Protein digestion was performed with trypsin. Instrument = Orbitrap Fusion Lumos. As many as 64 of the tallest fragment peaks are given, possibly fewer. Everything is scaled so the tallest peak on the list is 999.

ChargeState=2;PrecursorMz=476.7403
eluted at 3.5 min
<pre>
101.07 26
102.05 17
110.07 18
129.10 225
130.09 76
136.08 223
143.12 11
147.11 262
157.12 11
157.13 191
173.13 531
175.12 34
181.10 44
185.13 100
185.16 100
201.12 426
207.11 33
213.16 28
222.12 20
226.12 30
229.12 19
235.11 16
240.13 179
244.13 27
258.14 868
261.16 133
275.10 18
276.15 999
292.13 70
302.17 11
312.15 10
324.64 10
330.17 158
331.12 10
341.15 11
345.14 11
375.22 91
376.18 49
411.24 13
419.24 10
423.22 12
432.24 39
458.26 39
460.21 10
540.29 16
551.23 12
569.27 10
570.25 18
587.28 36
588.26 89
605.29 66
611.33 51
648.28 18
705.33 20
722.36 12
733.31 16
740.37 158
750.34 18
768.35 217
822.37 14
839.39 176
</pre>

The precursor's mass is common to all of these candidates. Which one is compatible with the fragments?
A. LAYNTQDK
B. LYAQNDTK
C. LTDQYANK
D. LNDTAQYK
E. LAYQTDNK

LAYQTDNK, labeled E.

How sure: almost certain, 99%
Peak labels: 147.11 y1, 261.16 y2, 376.18 y3, 605.29 y5, 768.35 y6, 839.39 y7, 185.13 b2, 129.10 y1-H2O, 130.09 y1-NH3, 244.13 y2-NH3, 587.28 y5-H2O, 588.26 y5-NH3, 750.34 y6-H2O, 822.37 y7-NH3, 157.13 a2, 331.12 int TDN, 345.14 int QTD, 101.07 Imm-Q, 136.08 Imm-Y